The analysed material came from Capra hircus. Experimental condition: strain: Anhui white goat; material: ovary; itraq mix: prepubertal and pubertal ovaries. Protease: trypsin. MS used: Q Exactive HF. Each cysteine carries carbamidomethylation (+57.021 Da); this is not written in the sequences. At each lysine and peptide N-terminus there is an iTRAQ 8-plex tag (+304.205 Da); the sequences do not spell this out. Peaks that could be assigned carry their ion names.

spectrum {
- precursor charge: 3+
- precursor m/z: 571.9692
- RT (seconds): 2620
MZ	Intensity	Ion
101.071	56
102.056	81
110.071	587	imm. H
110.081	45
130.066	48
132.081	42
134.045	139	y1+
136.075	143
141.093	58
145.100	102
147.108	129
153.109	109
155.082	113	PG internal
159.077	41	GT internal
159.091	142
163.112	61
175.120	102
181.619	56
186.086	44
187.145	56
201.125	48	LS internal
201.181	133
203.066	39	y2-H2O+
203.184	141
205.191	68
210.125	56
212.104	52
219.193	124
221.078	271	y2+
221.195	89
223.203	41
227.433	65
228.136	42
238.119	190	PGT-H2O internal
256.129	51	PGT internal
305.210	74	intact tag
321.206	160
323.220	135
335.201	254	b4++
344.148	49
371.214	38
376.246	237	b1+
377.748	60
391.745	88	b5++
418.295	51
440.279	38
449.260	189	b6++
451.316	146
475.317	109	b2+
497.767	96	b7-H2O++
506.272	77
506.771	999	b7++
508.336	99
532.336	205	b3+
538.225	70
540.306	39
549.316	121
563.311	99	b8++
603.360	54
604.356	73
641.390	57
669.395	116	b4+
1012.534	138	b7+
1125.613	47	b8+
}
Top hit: AVGHLDDLPGTLSD (0.99)
Modifications: only the fixed ones
Elemental formula: C67[13C]7H120N19[15N]O26
Calculated mass: 1712.8888 Da
Backbone bonds with an ion: 10 of 13
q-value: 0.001
Neutral mass: 1712.886 Da
Stretches of unproven order: P9-L12